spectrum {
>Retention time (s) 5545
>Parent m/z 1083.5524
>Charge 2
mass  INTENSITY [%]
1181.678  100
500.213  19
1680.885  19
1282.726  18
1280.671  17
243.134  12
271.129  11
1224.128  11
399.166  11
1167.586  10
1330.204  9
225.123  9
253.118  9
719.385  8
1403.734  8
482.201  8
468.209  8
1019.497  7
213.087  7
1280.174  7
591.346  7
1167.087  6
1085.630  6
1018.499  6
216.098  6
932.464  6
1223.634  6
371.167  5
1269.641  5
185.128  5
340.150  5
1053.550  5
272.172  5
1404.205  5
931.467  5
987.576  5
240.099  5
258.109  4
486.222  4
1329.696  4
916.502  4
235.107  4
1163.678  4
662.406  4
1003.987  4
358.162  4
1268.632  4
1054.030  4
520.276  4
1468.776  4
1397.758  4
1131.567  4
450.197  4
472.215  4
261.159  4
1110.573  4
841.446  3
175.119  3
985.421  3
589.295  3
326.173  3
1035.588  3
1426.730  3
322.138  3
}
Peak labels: 213.087 [internal-PD], 216.098 [internal-SQ], 243.134 [a2], 253.118 [b2-H2O], 271.129 [b2], 326.173 [internal-PEV], 340.150 [b3-H2O], 358.162 [b3], 399.166 [internal-PDW], 468.209 [b4-H2O], 486.222 [b4], 500.213 [internal-PDWT], 520.276 [internal-PPPEV], 591.346 [y11^2+], 662.406 [y6], 985.421 [b8], 987.576 [y9], 1163.678 [y11-H2O], 1181.678 [y11], 1282.726 [y12], 1468.776 [y13], 1680.885 [y15]
Proposed peptide: [Acetyl]-EVSQPDWTPPPEVTLSLTK, probability 0.40
Observed mass: 2165.090 Da

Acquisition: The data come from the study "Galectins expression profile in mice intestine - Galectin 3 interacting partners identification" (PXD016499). Source organism: Mus musculus. Conditions of this sample: strain: C57BL/6; material: jejunum enterocytes. Enzyme used for proteolysis: trypsin. Fragmentation mode: HCD.